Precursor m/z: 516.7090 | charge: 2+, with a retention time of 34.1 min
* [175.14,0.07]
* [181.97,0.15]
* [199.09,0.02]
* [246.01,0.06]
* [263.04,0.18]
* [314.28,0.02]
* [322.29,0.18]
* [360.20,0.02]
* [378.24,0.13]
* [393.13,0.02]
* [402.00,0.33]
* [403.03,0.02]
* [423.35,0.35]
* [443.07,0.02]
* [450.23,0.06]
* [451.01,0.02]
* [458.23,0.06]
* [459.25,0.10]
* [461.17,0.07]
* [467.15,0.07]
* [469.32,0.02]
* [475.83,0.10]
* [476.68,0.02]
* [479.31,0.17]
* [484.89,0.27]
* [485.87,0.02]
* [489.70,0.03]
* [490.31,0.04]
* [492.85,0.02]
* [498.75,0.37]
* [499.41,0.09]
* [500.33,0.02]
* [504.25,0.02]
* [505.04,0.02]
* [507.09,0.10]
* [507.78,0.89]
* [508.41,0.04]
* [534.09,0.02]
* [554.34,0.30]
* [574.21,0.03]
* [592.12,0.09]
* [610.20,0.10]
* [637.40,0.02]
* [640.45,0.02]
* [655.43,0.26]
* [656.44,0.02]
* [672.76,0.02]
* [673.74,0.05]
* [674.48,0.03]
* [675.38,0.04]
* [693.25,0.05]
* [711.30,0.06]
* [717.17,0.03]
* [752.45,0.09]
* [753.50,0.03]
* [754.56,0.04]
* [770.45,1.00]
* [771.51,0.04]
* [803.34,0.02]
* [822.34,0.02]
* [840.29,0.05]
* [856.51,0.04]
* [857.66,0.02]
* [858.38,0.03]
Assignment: DM[+15.9949]DTMTFR (99%)
PTMs: oxidation on M2
Elemental formula: C41H65N11O16S2
Monoisotopic mass: 1031.4052 Da
Explained intensity: 62%
Backbone bonds with an ion: 7 of 7
Measured neutral mass: 1031.403 Da
Order taken from the database: none
Labelled peaks:
y_1 175.14
b_2 263.04
y_2 322.29
b_3-H2O 360.20
b_3 378.24
y_3 423.35
y_7(2+) 459.25
b_4-H2O 461.17
b_4 479.31
p-H2O(2+) 507.78
y_4 554.34
b_5 610.20
y_5-H2O 637.40
y_5 655.43
y_5 13C 656.44
b_6-H2O 693.25
b_6 711.30
y_6-H2O 752.45
y_6 770.45
y_6 13C 771.51
b_7-H2O 840.29
b_7 858.38

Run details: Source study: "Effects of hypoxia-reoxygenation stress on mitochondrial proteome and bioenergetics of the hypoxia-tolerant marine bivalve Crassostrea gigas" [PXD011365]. This sample is of Magallana gigas origin. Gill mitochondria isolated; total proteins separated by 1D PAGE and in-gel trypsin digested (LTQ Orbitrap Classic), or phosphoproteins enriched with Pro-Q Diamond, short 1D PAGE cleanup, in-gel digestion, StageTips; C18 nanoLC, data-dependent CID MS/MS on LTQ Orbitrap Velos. Sample details: material: gill mitochondria. Digestion was done with trypsin. For these spectra the fragmentation method was CID. Fragment tolerance: 0.5 m/z.